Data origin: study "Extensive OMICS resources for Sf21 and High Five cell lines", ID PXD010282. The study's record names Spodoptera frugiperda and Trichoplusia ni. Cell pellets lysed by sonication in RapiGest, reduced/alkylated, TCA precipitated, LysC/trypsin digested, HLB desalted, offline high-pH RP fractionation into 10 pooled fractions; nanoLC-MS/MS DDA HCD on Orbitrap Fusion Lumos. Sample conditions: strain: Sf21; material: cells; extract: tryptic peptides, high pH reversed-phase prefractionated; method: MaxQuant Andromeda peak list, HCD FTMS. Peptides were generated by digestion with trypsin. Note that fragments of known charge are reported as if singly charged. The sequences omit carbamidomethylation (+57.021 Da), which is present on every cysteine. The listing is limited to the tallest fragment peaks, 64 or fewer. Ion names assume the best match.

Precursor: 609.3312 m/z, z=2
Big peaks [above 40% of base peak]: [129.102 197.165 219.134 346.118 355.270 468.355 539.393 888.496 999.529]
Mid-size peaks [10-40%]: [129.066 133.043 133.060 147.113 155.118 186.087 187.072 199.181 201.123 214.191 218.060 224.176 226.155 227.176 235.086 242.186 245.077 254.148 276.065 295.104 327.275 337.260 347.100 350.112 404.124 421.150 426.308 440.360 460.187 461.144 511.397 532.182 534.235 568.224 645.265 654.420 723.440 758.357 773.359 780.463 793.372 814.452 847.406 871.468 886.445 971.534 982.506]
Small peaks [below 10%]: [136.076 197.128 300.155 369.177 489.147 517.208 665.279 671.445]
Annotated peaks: 219.134 is y2; 242.186 is b2; 355.270 is b3; 468.355 is b4; 539.393 is b5; 654.420 is b6; 814.452 is b7; 871.468 is b8; 999.529 is b9; 201.123 is y2-H2O; 224.176 is b2-H2O; 337.260 is b3-H2O; 982.506 is b9-NH3; 214.191 is a2; 327.275 is a3; 440.360 is a4; 511.397 is a5; 971.534 is a9; 300.155 is internal IAD; 346.118 is internal CGQ; 347.100 is internal ADC; 404.124 is internal ADCG; 460.187 is internal IADC; 461.144 is internal DCGQ; 133.043 is imm. C(cam)
Possible peptides:
1) KIIIADCGQLS [secure, 99%]
PTMs: only the fixed ones
Monoisotopic mass: 1216.6486 Da
Precursor mass error: -0.6 ppm
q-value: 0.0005
Protein match: Peptidyl-prolyl cis-trans isomerase (LOC118268330, A0A2H1V328)
Location: 155-165
Taxon: Spodoptera frugiperda
Observed mass: 1216.648 Da